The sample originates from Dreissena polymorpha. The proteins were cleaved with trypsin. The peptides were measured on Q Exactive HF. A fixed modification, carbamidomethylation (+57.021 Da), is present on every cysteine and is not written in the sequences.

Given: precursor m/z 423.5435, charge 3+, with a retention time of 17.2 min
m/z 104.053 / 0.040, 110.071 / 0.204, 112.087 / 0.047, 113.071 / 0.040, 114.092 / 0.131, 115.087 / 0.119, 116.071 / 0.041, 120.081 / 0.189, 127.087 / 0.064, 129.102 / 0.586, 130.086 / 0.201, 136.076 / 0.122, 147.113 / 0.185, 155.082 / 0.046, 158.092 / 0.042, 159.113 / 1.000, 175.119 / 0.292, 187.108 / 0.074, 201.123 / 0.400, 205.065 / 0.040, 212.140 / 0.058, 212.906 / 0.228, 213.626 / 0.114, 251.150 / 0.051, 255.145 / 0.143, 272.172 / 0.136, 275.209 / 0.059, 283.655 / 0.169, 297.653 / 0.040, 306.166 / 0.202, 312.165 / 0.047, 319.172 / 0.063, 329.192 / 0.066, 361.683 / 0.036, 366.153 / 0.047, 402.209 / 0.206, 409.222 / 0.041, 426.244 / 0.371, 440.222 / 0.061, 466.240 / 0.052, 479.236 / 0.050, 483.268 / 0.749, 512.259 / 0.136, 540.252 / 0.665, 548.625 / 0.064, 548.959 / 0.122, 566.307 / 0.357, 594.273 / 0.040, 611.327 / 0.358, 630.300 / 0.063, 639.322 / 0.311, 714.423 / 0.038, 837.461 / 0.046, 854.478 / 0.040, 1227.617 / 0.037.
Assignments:
| m/z | ion |
|---|---|
| 175.119 | y1 +R |
| 272.172 | y2 +P |
| 329.192 | y3 +G |
| 426.244 | y4 +P |
| 213.626 | y4^2 |
| 483.268 | y5 +G |
| 630.300 | y6 +M[+15.9949] |
| 540.252 | b6 |
| 639.322 | b7 +V |
| 158.092 | y1-NH3 |
| 255.145 | y2-NH3 |
| 312.165 | y3-NH3 |
| 409.222 | y4-NH3 |
| 466.240 | y5-NH3 |
| 566.307 | y6-CH4SO |
| 512.259 | a6 |
| 611.327 | a7 |
| 402.209 | prec-CH4SO^3 |
| 104.053 | immonium M |
| 112.087 | immonium R-NH3 |
Shortlist:
#1 GRDGPGVM[+15.9949]GPGPR (confidence 99%)
Modified residues: oxidation on M8 | Elemental formula: C51H85N19O17S | Calculated monoisotopic mass: 1267.6092 Da | Precursor mass error: -0.4 ppm | Bonds covered: 7 of 12 | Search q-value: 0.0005 | Protein: RRM domain-containing protein (DPMN_109978, A0A9D4KC28) | Location: 69-81 | Taxon: Dreissena polymorpha | Neutral mass: 1267.609 Da | Stretches of unproven order: G1-G6